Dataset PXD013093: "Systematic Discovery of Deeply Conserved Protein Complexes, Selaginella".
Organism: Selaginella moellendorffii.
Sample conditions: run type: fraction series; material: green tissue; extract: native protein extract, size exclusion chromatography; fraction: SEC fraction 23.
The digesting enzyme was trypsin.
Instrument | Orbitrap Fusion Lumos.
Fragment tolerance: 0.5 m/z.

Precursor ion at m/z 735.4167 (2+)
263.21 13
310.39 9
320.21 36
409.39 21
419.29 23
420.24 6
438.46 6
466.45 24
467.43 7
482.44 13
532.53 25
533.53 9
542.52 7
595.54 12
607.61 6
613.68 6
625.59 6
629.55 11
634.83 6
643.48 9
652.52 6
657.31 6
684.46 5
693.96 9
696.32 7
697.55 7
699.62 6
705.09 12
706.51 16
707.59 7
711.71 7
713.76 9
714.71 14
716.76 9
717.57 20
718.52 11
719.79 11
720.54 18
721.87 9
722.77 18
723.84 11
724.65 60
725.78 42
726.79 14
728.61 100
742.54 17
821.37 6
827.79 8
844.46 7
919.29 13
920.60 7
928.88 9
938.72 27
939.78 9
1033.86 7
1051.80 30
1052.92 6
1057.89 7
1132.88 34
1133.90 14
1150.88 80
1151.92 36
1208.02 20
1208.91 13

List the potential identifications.
ELGIETVPVLVGPF
Conf.: 99%

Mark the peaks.
728.61: y7, 1150.88: b11, 724.65: b7-H2O, 1151.92: b11 M+1, 320.21: y3, 1132.88: b11-H2O, 1051.80: b10, 938.72: b9, 532.53: y5, 419.29: y4, 742.54: b7, 1133.90: b11-H2O M+1, 263.21: y2, 643.48: b6, 533.53: y5 M+1, 939.78: b9 M+1, 827.79: y8, 1057.89: y10, 1033.86: b10-H2O, 542.52: b5, 920.60: b9-H2O, 1052.92: b10 M+1, 613.68: y6-H2O, 625.59: b6-H2O, 420.24: y4 M+1

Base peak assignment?
m/z 728.61: y7, the last 7 residues (PVLVGPF), charge 1+.

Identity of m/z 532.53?
Ion y5 is the peak at m/z 532.53: the last 5 residues (LVGPF), charge 1+.